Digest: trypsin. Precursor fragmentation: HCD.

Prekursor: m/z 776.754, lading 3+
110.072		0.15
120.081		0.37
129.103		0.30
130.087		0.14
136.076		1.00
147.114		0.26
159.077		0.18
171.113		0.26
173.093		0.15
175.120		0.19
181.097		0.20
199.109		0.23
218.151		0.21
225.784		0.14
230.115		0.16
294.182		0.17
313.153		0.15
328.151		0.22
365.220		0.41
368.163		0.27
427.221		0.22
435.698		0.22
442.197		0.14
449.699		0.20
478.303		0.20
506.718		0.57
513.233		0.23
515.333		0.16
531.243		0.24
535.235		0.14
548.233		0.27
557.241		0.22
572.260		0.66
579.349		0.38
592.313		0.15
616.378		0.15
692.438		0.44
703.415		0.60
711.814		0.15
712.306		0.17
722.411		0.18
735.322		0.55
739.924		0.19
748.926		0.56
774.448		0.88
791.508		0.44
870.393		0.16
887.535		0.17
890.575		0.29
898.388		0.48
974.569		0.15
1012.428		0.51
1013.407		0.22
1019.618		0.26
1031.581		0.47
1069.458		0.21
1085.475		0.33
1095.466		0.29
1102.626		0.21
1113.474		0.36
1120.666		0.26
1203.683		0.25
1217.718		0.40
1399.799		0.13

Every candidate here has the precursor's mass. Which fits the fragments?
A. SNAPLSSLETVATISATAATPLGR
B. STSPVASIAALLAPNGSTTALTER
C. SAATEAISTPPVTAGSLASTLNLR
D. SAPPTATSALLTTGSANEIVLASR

C.

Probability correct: 0.99
Assignments:
175.120,y1 +R
515.333,y4 +LNL
616.378,y5 +T
703.415,y6 +S
774.448,y7 +A
887.535,y8 +L
974.569,y9 +S
1031.581,y10 +G
1102.626,y11 +A
1203.683,y12 +T
1399.799,y14 +PV
748.926,y15 2+ +P
159.077,b2 +SA
230.115,b3 +A
531.243,b6 +TEA
739.924,y15-H2O 2+
313.153,b4-H2O
442.197,b5-H2O
513.233,b6-H2O
294.182,internal PPV